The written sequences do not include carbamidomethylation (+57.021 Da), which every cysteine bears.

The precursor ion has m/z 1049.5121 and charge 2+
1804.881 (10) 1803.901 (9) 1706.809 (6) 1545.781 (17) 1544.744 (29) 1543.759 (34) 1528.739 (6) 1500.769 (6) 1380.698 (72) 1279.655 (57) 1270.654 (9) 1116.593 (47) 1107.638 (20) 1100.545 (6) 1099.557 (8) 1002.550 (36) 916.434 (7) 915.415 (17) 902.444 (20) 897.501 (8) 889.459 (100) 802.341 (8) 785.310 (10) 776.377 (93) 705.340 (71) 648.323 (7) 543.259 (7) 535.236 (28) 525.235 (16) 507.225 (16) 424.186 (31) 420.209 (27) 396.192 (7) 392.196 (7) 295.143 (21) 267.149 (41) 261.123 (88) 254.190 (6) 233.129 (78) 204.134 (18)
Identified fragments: 204.134 = y2 +GK, 420.209 = y4 +SE, 535.236 = y5 +D, 648.323 = y6 +L, 705.340 = y7 +G, 776.377 = y8 +A, 889.459 = y9 +L, 1002.550 = y10 +I, 1116.593 = y11 +N, 1279.655 = y12 +Y, 1380.698 = y13 +T, 1543.759 = y14 +Y, 1706.809 = y15 +Y, 1803.901 = y16 +P, 902.444 = y16 2+, 295.143 = b2 +FF, 392.196 = b3 +P, 1099.557 = y11-NH3, 1545.781 = b13-H2O, 267.149 = a2, 233.129 = internal-PY-CO, 261.123 = internal-PY, 424.186 = internal-PYY, 525.235 = internal-PYYT, 802.341 = internal-PYYTYN
Sequences that fit:
1. FFPYYTYNILAGLDSEGK | 0.99
Mods: none
Formula: C101H140N20O29
Monoisotopic mass: 2097.0095 Da
Precursor error: +0.1 ppm
Intensity explained: 85%
Cleavages seen: 14 of 17
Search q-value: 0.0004
Protein match: Proteasome subunit beta (NEMVEDRAFT_v1g191787, A7SNR2)
Organism: Nematostella vectensis
Residues the ladder does not order: S15-E16, G17-K18

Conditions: Source species: Nematostella vectensis. Digestion enzyme: trypsin. The peptides were measured on Q Exactive. Fragments with a clear isotope pattern were recalculated as singly charged ions.